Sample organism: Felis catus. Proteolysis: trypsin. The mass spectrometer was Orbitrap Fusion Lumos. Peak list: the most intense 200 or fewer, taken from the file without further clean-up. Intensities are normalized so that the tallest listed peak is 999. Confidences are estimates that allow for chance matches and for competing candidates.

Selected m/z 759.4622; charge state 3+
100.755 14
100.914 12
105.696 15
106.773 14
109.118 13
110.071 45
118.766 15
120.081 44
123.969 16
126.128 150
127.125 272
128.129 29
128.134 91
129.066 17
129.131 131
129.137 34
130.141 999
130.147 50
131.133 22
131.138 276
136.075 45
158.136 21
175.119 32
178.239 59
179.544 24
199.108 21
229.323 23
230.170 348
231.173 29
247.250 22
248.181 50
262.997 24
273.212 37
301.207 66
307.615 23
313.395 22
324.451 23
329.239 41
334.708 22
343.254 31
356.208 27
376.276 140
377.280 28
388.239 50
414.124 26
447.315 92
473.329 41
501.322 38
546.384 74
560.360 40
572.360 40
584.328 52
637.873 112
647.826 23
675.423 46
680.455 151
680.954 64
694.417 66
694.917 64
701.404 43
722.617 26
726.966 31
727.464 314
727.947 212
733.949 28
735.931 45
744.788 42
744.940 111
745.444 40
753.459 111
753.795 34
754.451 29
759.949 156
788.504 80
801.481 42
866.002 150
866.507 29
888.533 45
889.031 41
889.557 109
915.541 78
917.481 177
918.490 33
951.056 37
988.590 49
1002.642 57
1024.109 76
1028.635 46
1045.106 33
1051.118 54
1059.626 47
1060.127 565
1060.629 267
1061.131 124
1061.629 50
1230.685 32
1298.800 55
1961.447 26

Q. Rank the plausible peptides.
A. [+229.1629]-ASLAETDK[+229.1629]ITLEVAK[+229.1629]
Confidence: 0.99

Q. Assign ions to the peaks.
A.
- 376.276: y1
- 447.315: y2
- 546.384: y3
- 675.423: y4
- 788.504: y5
- 889.557: y6
- 1002.642: y7
- 680.455: y8++
- 888.533: y12++
- 988.590: y14++
- 301.207: b1
- 388.239: b2
- 501.322: b3
- 572.360: b4
- 701.404: b5
- 917.481: b7
- 637.873: b8++
- 694.417: b9++
- 744.940: b10++
- 801.481: b11++
- 866.002: b12++
- 915.541: b13++
- 951.056: b14++
- 735.931: b10-H2O++
- 273.212: a1
- 473.329: a3
- 753.459: prec-H2O+++
- 230.170: intact tag
- 126.128: reporter
- 127.125: reporter
- 128.129: reporter
- 128.134: reporter
- 129.131: reporter
- 129.137: reporter
- 130.141: reporter
- 130.147: reporter
- 131.133: reporter
- 131.138: reporter
- 231.173: intact tag isotope
- 377.280: y1 isotope
- 680.954: y8++ isotope
- 694.917: b9++ isotope
- 745.444: b10++ isotope
- 753.795: prec-H2O+++ isotope
- 866.507: b12++ isotope
- 889.031: y12++ isotope
- 918.490: b7 isotope

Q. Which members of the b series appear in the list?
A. b1, b2, b3, b4, b5, b7, b8, b9, b10, b11, b12, b13 and b14.

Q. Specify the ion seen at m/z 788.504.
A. What appears at m/z 788.504 is y5, namely the last 5 residues (LEVAK), charge 1+.